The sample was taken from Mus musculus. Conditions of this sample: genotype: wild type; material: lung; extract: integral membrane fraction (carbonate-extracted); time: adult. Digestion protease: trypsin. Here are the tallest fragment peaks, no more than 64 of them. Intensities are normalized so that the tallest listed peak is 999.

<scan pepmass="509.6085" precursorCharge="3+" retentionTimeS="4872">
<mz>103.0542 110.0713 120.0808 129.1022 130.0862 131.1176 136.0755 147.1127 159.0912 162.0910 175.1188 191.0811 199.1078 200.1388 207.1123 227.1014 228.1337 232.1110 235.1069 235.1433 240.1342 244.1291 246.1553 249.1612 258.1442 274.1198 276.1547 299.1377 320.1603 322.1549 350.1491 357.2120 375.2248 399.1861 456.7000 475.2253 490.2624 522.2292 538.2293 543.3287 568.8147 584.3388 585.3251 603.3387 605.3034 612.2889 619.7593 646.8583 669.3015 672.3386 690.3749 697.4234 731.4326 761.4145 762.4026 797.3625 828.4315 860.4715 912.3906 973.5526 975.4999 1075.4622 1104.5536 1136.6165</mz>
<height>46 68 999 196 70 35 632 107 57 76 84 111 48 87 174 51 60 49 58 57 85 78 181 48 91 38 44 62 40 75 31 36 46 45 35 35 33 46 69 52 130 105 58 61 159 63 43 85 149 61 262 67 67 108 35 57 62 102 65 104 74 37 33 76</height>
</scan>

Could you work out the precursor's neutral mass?
The m/z less the proton mass (1.00728), all multiplied by 3, is 1525.804 Da.

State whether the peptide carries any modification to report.
No, nothing to report.

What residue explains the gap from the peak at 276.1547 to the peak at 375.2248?
The gap equals 99.0701 and corresponds to valine (V), which has a residue mass of 99.0684.

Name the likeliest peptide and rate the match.
FSGVYLEKEVVEK, probability 0.99

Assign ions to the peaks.
mz,ion
147.11,y1
276.15,y2
375.22,y3
603.34,y5
731.43,y6
860.47,y7
973.55,y8
1136.62,y9
568.81,y9^2
646.86,y11^2
690.37,y12^2
235.11,b2
129.10,y1-H2O
130.09,y1-NH3
258.14,y2-H2O
357.21,y3-H2O
585.33,y5-H2O
274.12,b3-H2O
207.11,a2
320.16,internal GVY
120.08,immonium F
136.08,immonium Y
Probably co-isolated: DKLVGAIVYYDGQHNDAR (4+), giving y1 175.12, b2 244.13, y2 246.16, y4 475.23, b6 584.34, y5 612.29, b7 697.42, y7 797.36, y8 912.39